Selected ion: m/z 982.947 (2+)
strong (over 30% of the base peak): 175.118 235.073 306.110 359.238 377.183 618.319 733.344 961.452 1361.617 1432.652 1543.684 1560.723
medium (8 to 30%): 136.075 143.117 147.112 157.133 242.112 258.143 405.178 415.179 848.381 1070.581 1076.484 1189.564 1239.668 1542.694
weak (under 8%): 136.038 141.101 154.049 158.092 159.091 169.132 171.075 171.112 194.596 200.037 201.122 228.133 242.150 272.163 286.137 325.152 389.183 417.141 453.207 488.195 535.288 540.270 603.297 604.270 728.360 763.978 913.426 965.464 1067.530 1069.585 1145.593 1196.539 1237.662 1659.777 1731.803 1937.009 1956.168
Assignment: SM(ox)AVQAGDLDLDDGSDLAR - 99%
Modifications: oxidation on M2; Chemical formula: C78H129N23O34S; Bonds covered: 13 of 18; Protein's organism: Phaeodactylum tricornutum; Precursor neutral mass: 1963.879 Da; Order not shown by the fragments: S1-M2, G7-D8, G14-D16, L17-A18
Explained peaks: 175.118 [y1], 359.238 [y3], 618.319 [y6], 733.344 [y7], 848.381 [y8], 961.452 [y9], 1076.484 [y10], 1189.564 [y11], 1361.617 [y13], 1432.652 [y14], 1560.723 [y15], 1659.777 [y16], 235.073 [b2], 306.110 [b3], 405.178 [b4], 604.270 [b6], 158.092 [y1-NH3], 1542.694 [y15-H2O], 1543.684 [y15-NH3], 171.075 [b2-CH4SO], 242.112 [b3-CH4SO], 377.183 [a4], 143.117 [int AV-CO], 171.112 [int AV], 228.133 [int VQ], 286.137 [int GDL]

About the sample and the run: Sample: Phaeodactylum tricornutum. Experimental condition: material: cells. For digestion, trypsin was used. Source instrument: Q Exactive Plus.